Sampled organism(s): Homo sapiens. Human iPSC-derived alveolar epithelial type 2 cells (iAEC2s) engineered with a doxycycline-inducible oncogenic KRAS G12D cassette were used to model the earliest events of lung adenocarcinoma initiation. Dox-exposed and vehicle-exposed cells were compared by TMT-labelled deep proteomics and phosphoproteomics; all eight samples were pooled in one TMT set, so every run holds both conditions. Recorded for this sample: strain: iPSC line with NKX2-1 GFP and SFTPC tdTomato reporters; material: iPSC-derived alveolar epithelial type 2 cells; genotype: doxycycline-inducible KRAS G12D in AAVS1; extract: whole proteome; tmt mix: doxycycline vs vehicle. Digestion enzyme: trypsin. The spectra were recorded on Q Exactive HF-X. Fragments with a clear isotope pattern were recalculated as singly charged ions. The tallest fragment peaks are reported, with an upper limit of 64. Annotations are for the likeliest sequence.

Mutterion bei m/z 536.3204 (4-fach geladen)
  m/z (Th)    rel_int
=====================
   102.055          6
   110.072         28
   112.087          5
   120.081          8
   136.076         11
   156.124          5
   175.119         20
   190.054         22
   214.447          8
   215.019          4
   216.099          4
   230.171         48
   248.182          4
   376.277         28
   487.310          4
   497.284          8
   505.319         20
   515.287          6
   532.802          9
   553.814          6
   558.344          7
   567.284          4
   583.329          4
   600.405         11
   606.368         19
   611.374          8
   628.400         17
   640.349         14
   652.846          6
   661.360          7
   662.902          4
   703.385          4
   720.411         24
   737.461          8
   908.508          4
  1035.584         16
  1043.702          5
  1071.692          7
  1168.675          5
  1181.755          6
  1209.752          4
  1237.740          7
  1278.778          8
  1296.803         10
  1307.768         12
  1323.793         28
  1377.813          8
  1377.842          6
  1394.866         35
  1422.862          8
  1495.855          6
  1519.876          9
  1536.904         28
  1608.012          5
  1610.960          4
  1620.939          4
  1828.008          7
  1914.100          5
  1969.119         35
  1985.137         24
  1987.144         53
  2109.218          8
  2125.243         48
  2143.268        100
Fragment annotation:
* 376.28 = y1 +K[TMT6plex]
* 505.32 = y2 +E
* 606.37 = y3 +T
* 720.41 = y4 +N
* 1377.81 = y8
* 628.40 = b3 +[TMT6plex]-RLE
* 1209.75 = b6 +HSK[TMT6plex]
* 1323.79 = b7 +N
* 1422.86 = b8 +V
* 1536.90 = b9 +N
* 487.31 = y2-H2O
* 703.39 = y4-NH3
* 611.37 = b3-NH3
* 1519.88 = b9-NH3
* 1620.94 = b10-NH3
* 600.41 = a3
* 1181.76 = a6
* 1394.87 = a8
* 102.06 = imm(E)
* 110.07 = imm(H)
* 112.09 = imm(R-NH3)
* 230.17 = tag ion
Best candidate: [TMT6plex]-RLEHSK[TMT6plex]NVNTEK[TMT6plex], 99%
Mods: a TMT 6/10/11-plex tag on the N-terminus, a TMT 6/10/11-plex tag on K6 and a TMT 6/10/11-plex tag on K12
Chemical formula: C84[13C]12H163N24[15N]3O27
Mass error: -0.0 ppm
Backbone bonds with an ion: 8 of 11
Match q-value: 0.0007
From protein: Eukaryotic translation initiation factor 5B (EIF5B, O60841)
Observed mass: 2141.252 Da
Order taken from the database: R1-E3, S5-K6